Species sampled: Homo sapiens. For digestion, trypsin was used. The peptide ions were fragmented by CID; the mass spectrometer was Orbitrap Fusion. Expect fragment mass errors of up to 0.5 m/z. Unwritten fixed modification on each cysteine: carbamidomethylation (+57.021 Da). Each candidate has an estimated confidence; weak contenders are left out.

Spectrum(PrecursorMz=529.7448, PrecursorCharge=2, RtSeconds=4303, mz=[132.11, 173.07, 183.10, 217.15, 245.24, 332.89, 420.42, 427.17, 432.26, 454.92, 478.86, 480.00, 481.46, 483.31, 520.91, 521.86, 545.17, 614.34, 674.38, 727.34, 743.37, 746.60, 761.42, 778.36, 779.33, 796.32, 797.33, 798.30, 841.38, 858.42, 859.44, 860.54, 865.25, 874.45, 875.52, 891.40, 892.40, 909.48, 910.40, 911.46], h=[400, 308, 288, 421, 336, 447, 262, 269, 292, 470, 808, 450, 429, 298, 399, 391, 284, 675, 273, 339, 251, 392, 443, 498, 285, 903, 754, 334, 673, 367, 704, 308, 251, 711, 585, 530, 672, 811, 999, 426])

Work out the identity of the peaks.
614.34	y5
132.11	y1
520.91	precursor-H2O 2+
858.42	y7
245.24	y2
173.07	a2
483.31	y4
183.10	b2-H2O
427.17	b4-H2O
743.37	y6

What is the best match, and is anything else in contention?
EADEMHTLL 0.99

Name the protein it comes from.
Kinectin (KTN1, Q86UP2), residues 1124 to 1132.

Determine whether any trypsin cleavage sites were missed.
No, none.

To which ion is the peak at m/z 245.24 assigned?
The annotation at m/z 245.24 is y2, which stands for the last 2 residues (LL), charge 1+.